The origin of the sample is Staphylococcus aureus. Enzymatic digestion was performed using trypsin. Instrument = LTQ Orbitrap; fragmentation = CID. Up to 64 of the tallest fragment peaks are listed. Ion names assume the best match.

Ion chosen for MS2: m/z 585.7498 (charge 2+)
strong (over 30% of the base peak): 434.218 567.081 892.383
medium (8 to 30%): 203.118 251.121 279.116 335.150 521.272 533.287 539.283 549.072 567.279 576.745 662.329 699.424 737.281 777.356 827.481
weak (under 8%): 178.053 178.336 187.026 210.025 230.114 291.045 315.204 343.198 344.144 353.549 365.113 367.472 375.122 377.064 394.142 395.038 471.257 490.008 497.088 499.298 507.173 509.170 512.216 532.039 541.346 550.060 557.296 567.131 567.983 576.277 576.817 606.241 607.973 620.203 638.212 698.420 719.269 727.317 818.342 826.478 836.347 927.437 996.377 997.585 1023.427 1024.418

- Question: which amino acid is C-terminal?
  Arginine, symbol R.

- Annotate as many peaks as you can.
  251.121 a2, 279.116 b2, 335.150 y2, 344.144 internal DEV, 394.142 b3, 434.218 y3, 509.170 b4, 512.216 y8²⁺, 533.287 y4, 576.745 precursor-H2O²⁺, 620.203 b5-H2O, 638.212 b5, 662.329 y5, 719.269 b6-H2O, 737.281 b6, 777.356 y6, 818.342 b7-H2O, 836.347 b7, 892.383 y7, 996.377 b8, 1023.427 y8

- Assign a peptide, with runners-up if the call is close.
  {"FMDDEVVC(cam)R": "99%"}